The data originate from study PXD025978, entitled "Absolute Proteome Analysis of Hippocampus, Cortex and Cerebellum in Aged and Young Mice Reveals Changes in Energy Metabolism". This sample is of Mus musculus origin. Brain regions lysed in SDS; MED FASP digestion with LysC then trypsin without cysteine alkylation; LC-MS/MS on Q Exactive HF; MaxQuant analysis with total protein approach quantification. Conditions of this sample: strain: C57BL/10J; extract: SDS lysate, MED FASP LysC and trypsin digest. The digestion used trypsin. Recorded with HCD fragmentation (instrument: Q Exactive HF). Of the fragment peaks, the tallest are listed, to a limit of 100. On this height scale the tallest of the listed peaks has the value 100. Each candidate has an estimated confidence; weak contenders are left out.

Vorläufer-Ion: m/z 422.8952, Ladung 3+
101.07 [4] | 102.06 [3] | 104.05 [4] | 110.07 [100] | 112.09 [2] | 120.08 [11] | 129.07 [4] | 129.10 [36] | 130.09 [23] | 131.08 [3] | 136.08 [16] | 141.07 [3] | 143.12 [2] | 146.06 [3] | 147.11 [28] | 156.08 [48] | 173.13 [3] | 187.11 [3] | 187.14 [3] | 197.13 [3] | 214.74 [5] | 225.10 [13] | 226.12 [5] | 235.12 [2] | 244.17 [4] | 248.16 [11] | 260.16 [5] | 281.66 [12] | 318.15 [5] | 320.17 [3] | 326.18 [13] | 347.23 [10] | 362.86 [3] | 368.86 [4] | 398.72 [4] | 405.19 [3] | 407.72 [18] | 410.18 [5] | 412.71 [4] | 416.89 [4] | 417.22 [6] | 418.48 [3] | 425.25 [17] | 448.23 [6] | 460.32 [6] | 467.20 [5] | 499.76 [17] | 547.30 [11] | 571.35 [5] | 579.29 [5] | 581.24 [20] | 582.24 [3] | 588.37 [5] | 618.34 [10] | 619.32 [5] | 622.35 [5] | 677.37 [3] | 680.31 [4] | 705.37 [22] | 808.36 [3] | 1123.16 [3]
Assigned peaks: 156.08 is y1 | 326.18 is y3 | 425.25 is y4 | 281.66 is y5++ | 320.17 is b2 | 448.23 is b3 | 547.30 is b4 | 618.34 is b5 | 705.37 is b6 | 499.76 is b9++ | 412.71 is b7-H2O++ | 677.37 is a6 | 416.89 is precursor-H2O+++ | 417.22 is precursor-NH3+++ | 225.10 is int. SH | 101.07 is imm. Q | 110.07 is imm. H | 112.09 is imm. R-NH3 | 136.08 is imm. Y
Interpretation: YRQVASHVGLH
Confidence in the match: firm
Precursor error: +0.7 ppm; Matched intensity: 52%; Bond coverage: 9 of 10; From protein: Pre-mRNA-processing factor 19 (Prpf19, Q99KP6); Species: Mus musculus